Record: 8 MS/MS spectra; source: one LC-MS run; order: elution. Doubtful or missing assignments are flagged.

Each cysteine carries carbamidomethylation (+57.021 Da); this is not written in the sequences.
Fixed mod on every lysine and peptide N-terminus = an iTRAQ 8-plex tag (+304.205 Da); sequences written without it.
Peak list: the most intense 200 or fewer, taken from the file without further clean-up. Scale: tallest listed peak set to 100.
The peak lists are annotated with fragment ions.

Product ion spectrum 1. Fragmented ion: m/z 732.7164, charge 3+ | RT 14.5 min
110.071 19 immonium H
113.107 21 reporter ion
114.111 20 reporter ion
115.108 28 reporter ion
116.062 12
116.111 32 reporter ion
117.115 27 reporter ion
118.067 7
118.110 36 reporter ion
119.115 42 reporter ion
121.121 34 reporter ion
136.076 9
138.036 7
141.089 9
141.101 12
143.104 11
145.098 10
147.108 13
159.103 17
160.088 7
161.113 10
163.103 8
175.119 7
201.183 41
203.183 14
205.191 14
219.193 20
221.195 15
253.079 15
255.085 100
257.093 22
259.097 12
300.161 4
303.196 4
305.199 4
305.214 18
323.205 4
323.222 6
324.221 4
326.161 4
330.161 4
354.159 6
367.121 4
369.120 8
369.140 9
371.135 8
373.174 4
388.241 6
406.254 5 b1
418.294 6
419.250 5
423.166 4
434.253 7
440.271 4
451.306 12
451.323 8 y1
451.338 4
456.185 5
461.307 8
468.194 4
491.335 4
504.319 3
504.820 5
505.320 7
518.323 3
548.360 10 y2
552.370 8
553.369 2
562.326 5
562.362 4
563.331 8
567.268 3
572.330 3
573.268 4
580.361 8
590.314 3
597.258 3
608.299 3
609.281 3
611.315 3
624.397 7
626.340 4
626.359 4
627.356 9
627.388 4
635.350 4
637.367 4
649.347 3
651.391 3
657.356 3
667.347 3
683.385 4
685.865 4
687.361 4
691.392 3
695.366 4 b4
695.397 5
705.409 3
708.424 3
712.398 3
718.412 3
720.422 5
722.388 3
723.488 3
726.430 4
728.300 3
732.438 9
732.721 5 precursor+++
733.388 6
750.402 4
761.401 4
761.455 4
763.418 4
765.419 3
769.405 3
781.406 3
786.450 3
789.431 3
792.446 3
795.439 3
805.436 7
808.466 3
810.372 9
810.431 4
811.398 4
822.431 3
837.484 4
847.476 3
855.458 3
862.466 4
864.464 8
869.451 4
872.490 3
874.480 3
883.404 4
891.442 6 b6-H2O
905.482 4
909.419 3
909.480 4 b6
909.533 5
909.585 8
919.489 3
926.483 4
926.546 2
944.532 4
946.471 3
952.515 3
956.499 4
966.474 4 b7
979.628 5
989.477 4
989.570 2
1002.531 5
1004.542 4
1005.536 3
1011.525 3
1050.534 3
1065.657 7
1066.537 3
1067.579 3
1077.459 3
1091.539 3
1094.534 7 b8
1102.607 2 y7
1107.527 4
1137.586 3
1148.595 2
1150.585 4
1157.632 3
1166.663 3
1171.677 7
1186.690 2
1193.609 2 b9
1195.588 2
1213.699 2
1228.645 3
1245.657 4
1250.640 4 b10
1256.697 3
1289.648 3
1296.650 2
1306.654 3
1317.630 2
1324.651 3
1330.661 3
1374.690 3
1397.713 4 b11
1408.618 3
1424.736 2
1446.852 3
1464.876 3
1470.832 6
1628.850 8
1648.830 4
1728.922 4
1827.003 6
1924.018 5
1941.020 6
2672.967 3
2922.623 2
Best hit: TASMDVGQVGFHNPK
Confidence: toss-up
Other candidates: nothing close

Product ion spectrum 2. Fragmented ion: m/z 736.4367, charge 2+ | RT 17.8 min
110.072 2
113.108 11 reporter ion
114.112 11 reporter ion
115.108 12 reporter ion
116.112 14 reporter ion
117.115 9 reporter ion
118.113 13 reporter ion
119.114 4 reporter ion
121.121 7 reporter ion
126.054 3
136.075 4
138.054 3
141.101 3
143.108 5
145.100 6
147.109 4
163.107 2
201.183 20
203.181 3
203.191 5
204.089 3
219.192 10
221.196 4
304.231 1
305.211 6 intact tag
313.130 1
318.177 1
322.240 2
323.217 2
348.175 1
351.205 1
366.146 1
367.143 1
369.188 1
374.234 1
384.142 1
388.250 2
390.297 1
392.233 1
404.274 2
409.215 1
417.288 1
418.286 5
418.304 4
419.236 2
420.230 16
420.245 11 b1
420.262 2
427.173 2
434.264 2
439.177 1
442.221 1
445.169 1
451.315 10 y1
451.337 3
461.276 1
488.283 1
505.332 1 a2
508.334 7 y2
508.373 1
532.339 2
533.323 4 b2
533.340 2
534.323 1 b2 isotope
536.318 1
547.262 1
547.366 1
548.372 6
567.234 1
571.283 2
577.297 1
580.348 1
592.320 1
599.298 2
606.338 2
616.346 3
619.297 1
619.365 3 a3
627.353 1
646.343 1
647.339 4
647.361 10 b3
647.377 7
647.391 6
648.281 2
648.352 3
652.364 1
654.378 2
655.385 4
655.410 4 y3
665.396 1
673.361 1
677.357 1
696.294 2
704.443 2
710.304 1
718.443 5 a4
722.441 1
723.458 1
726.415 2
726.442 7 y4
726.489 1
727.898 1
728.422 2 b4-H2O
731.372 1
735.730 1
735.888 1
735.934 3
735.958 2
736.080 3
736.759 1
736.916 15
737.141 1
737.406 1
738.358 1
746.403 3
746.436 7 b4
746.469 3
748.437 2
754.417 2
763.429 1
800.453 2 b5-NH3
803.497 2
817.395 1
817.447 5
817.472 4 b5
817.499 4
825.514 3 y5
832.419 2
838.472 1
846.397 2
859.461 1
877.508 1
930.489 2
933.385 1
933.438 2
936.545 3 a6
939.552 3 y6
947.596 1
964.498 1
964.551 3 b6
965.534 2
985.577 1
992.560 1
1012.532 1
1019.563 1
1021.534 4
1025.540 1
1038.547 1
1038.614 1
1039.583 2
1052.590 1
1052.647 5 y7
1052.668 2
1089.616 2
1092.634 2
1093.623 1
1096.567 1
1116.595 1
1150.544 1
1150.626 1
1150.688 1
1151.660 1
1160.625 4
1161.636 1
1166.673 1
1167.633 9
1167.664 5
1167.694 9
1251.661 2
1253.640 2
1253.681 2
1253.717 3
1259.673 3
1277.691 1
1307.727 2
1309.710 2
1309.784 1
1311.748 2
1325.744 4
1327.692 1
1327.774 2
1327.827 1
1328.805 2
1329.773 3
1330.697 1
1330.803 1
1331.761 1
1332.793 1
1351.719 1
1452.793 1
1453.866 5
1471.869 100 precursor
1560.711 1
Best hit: DLNVAFGK
Confidence: very likely
Other candidates: nothing close

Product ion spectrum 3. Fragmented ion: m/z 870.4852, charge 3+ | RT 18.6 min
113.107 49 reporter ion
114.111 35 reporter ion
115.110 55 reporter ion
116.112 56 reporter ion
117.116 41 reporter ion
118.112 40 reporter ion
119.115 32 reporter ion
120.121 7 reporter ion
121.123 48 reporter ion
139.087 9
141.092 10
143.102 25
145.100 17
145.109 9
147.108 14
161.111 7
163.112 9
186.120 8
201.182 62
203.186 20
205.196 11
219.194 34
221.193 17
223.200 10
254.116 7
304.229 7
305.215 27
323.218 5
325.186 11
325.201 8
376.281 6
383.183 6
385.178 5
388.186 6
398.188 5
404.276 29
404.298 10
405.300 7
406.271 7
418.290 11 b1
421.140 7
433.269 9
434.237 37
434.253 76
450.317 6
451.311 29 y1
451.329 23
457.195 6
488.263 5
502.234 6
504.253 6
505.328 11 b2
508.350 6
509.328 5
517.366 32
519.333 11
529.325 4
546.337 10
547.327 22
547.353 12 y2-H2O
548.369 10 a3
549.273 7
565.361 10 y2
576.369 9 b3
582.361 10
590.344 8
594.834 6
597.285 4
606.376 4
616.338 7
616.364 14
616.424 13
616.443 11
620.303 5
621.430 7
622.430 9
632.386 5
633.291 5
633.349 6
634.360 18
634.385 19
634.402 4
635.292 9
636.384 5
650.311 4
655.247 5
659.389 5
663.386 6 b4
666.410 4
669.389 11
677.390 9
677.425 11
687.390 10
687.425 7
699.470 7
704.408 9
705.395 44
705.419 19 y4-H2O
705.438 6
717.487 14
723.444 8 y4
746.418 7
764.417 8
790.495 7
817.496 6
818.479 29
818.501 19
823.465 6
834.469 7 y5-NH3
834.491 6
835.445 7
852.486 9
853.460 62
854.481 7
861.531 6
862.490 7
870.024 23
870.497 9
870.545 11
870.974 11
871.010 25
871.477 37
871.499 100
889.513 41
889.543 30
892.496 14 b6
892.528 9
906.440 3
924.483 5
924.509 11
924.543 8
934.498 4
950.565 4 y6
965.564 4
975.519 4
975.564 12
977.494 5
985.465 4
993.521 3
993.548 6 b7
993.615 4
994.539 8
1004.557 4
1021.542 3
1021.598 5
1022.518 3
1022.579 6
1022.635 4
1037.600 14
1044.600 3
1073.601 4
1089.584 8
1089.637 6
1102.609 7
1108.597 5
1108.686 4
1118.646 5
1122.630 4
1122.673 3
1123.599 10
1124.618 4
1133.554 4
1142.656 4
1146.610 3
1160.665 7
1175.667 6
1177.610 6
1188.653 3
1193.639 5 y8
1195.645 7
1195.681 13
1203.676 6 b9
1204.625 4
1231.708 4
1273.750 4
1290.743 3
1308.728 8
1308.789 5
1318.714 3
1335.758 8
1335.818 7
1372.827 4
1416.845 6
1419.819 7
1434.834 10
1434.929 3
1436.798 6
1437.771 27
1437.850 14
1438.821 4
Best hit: LSASTQTPLNVENVQSANK
Confidence: long shot
Other candidates: nothing close

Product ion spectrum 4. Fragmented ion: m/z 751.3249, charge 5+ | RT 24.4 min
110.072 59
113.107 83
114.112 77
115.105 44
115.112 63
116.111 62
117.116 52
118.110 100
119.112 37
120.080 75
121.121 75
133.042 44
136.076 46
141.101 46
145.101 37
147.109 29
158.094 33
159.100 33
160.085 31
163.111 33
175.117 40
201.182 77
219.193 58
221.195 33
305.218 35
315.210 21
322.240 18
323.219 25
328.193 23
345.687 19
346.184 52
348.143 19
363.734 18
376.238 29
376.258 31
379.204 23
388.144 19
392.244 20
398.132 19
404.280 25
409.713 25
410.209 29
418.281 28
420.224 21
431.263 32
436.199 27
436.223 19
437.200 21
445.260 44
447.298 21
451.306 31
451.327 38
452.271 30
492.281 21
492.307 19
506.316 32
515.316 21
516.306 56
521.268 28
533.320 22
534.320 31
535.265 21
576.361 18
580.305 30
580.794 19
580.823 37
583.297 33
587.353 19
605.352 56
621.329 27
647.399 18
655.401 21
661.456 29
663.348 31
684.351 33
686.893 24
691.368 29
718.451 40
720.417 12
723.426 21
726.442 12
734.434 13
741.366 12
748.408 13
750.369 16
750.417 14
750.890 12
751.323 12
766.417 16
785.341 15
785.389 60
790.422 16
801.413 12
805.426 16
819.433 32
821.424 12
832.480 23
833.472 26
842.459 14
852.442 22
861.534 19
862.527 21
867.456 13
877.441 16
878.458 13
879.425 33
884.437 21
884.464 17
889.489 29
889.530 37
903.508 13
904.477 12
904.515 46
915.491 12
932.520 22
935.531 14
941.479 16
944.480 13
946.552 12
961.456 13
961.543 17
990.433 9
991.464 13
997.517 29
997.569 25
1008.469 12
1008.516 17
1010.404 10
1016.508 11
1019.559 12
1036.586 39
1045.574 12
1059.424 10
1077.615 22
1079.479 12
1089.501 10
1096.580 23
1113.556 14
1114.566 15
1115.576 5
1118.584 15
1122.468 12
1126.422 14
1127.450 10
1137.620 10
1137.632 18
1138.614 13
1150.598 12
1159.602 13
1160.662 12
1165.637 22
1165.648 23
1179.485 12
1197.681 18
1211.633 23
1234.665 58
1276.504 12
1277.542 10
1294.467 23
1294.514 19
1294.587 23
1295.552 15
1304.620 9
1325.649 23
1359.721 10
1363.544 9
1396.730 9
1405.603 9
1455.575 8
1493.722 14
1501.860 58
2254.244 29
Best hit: no peptide assigned

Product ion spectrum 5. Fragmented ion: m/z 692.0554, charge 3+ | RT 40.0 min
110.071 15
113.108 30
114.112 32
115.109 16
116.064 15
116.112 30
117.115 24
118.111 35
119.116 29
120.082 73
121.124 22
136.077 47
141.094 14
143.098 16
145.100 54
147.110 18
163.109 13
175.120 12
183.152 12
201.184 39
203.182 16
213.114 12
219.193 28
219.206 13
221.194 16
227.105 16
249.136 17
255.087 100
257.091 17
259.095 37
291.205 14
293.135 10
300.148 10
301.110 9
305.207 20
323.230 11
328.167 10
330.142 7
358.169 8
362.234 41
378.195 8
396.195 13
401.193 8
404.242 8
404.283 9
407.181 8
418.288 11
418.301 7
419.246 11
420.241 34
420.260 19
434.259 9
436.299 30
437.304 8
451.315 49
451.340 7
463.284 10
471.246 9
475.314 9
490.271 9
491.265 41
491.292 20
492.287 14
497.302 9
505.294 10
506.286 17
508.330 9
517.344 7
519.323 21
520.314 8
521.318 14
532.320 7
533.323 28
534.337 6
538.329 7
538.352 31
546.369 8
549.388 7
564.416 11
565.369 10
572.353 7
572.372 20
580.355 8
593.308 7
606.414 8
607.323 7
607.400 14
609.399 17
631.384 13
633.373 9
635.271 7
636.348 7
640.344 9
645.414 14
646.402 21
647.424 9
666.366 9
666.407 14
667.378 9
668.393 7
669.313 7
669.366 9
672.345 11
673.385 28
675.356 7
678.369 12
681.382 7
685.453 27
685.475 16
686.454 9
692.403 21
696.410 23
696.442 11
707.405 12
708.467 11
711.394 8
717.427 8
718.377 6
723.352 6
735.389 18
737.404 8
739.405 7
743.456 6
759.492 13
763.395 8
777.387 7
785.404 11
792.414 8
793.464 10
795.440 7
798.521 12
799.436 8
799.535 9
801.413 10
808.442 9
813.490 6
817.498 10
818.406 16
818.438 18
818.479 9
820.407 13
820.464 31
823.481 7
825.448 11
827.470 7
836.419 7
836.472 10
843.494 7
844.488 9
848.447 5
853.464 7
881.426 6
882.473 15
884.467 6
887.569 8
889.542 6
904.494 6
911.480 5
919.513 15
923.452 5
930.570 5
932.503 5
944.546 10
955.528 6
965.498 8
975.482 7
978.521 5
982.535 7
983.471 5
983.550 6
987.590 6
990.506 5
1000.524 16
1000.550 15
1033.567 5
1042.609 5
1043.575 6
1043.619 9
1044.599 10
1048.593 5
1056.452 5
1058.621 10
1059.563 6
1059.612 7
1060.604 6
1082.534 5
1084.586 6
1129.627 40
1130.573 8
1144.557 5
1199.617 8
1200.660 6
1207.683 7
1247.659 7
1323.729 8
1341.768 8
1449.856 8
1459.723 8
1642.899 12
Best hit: not identified

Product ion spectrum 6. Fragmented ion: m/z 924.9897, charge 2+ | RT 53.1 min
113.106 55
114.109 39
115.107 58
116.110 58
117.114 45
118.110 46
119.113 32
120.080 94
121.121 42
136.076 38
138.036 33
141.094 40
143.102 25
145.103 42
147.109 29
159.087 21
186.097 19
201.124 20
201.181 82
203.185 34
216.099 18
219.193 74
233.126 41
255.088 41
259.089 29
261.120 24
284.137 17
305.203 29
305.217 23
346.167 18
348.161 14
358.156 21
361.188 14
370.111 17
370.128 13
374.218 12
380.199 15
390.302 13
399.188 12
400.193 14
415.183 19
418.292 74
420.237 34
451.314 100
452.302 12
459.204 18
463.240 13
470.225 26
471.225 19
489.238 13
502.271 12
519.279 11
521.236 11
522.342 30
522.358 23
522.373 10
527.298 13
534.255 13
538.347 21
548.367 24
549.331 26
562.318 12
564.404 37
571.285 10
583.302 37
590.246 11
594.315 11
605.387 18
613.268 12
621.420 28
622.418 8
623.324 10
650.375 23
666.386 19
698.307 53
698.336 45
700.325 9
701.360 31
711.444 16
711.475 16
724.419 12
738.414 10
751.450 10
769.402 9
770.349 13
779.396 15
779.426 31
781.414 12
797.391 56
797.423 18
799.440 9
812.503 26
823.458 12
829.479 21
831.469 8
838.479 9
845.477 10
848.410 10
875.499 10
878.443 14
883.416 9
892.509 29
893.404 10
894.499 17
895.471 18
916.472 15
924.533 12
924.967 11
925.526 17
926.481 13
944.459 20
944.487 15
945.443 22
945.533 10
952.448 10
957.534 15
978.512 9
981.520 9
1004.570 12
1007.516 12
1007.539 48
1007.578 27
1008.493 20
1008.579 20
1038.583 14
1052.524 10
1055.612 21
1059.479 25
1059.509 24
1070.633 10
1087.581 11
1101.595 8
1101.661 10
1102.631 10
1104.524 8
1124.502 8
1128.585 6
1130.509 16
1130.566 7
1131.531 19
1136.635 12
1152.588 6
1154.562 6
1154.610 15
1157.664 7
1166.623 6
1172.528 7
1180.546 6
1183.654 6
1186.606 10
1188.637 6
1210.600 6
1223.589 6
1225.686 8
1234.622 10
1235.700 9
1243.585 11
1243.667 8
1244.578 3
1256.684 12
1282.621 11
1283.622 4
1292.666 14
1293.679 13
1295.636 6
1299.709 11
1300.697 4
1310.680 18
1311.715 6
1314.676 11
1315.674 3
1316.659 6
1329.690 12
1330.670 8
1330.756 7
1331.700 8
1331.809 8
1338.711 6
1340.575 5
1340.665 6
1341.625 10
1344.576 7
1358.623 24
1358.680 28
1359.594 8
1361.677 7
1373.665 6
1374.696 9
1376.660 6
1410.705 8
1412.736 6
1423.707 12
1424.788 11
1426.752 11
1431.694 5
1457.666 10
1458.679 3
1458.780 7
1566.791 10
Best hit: no confident match

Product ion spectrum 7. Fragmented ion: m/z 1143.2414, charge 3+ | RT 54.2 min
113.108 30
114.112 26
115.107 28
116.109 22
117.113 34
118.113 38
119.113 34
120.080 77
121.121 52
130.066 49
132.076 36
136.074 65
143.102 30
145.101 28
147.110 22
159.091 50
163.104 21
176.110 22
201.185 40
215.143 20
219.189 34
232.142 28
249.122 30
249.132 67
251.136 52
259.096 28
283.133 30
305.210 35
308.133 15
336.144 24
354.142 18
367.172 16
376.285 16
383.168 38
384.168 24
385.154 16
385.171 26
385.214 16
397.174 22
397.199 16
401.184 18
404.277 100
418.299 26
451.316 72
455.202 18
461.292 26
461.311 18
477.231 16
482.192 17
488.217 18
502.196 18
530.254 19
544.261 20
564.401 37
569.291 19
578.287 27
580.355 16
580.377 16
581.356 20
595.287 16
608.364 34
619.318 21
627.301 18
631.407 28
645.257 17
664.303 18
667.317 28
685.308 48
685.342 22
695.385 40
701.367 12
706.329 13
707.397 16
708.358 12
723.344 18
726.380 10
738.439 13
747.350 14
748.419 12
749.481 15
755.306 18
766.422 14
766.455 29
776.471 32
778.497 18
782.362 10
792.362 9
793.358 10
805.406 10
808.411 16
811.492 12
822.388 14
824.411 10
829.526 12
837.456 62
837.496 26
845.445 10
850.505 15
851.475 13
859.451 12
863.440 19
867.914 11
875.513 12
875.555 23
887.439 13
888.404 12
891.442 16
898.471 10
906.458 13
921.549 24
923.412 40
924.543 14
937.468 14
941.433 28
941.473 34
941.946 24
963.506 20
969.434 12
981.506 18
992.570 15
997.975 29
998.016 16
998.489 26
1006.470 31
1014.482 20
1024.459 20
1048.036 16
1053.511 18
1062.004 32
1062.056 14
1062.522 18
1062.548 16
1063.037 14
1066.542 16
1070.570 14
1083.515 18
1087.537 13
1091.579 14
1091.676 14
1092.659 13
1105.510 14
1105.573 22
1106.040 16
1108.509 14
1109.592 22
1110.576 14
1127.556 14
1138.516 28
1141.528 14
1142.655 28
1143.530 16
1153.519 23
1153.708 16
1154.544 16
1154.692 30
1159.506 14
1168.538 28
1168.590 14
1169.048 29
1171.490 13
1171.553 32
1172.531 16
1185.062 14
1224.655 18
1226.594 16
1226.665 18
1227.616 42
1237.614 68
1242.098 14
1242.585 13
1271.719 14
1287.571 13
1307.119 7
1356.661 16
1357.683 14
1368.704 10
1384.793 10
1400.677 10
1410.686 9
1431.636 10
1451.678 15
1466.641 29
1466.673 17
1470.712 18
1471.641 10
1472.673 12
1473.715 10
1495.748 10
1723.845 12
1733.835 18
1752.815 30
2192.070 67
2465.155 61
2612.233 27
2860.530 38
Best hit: not identified

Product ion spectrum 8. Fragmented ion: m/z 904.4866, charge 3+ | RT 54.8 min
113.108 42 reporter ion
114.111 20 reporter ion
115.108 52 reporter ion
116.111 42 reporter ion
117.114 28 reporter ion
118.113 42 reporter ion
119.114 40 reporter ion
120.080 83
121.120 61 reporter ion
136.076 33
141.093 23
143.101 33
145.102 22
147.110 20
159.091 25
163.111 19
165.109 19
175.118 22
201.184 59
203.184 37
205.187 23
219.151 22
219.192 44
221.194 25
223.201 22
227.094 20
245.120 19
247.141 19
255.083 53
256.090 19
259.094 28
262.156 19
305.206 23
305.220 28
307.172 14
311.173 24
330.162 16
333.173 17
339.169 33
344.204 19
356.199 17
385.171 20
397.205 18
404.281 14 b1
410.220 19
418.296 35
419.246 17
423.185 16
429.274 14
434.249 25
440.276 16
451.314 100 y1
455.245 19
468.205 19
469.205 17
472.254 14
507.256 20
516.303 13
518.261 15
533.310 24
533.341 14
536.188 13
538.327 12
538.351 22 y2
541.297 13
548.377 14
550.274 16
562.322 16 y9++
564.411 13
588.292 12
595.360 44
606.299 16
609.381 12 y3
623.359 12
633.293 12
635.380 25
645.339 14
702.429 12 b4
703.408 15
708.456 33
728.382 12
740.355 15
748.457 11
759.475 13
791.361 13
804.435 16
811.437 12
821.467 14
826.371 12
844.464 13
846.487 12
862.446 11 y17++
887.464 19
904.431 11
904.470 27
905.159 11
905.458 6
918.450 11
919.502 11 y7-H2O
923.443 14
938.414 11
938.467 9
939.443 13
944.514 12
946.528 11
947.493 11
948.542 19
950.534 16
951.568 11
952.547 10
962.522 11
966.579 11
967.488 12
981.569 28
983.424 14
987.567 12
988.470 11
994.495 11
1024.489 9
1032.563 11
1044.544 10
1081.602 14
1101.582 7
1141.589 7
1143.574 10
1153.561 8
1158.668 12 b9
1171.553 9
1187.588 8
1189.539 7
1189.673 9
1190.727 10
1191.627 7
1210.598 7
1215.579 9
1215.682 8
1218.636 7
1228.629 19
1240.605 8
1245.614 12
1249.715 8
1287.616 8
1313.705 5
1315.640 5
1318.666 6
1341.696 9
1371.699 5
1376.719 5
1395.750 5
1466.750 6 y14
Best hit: VLQGQTGAVSGTGGAVSGSSPASK
Confidence: likely
Other candidates: nothing close

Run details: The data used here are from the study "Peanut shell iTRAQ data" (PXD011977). organism=Arachis hypogaea. Sample conditions: run type: fraction series; material: shell; extract: high-pH reversed-phase peptide fraction; itraq channels: mixed treatment conditions. The peptides come from proteins digested with trypsin. Data acquired on TripleTOF 5600.